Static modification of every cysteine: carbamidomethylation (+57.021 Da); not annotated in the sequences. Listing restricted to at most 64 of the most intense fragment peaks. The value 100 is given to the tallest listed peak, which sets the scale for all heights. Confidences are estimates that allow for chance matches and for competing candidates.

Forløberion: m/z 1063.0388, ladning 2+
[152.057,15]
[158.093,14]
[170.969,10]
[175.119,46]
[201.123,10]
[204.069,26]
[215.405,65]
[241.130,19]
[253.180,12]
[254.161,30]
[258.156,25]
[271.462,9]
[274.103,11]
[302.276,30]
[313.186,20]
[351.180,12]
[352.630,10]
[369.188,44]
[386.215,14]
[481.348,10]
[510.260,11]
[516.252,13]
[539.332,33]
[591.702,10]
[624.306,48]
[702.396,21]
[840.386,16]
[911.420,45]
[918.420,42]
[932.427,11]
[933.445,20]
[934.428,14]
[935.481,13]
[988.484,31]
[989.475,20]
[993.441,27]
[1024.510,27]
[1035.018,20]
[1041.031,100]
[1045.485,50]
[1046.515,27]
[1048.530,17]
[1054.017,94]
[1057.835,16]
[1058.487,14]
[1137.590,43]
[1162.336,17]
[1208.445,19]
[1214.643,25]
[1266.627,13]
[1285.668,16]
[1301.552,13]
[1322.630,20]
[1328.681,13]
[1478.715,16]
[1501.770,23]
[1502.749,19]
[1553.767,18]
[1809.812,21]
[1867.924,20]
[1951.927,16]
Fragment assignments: y1 +R at 175.119 | y4 +FTS at 510.260 | y5 +N at 624.306 | y7 +SE at 840.386 | y8 +A at 911.420 | y9 +I at 1024.510 | y10 +L at 1137.590 | y11 +E at 1266.627 | y14 +SSL at 1553.767 | y16 +QW at 1867.924 | b2 +TR at 258.156 | b3 +Q at 386.215 | b8 at 988.484 | b10 +LI at 1214.643 | b11 +A at 1285.668 | b13 +SE at 1501.770 | y1-NH3 at 158.093 | b2-NH3 at 241.130 | b3-NH3 at 369.188 | p-H2O 2+ at 1054.017
Top candidate: TRQWSSLELIASENFTSR
How sure: 0.99
Monoisotopic mass: 2124.0600 Da
Mass error: +1.4 ppm
Bonds covered: 11 of 17
From protein: Serine hydroxymethyltransferase (SHMT2, D8LFD6)
Organism: Ectocarpus siliculosus
Precursor neutral mass: 2124.063 Da
Residues the ladder does not order: T1-R2, S5-L7, S12-E13, F15-S17

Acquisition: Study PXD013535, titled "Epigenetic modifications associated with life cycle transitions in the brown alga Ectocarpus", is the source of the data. The analysed material came from Ectocarpus siliculosus. Sample conditions: strain: Ec32; material: histones from isolated nuclei; extract: acid-extracted histones, SDS-PAGE gel band, protease digest. Digestion enzyme: trypsin. Spectra from Q Exactive HF-X, fragmentation method HCD.